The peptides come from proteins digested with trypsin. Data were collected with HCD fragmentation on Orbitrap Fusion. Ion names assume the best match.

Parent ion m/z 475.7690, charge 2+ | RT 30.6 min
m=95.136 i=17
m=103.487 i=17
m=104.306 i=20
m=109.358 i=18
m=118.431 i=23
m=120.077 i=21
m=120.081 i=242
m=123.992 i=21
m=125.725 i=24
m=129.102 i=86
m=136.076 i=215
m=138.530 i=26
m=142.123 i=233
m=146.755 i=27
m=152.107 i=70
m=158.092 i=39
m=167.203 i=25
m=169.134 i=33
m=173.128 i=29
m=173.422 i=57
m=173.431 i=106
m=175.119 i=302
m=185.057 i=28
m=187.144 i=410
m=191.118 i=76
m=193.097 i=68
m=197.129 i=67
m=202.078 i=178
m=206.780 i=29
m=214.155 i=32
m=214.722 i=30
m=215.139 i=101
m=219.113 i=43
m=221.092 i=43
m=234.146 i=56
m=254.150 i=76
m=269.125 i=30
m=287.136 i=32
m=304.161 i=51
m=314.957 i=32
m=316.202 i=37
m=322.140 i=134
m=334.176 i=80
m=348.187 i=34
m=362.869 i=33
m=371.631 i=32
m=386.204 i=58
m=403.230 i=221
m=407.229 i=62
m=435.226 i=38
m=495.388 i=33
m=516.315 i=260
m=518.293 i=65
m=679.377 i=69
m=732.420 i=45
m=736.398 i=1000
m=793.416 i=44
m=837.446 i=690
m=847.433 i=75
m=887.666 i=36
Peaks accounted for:
175.119: y1+
304.161: y2+
403.230: y3+
516.315: y4+
679.377: y5+
736.398: y6+
837.446: y7+
215.139: b2+
435.226: b4+
158.092: y1-NH3+
287.136: y2-NH3+
386.204: y3-NH3+
197.129: b2-H2O+
254.150: b3-H2O+
187.144: a2+
407.229: a4+
193.097: internal GY-CO
221.092: internal GY
322.140: internal TGY
334.176: internal GYI
136.076: imm. Y
Putative IDs:
* LTGYIVER 0.50
* ITGYIVER 0.50
Precursor neutral mass: 949.523 Da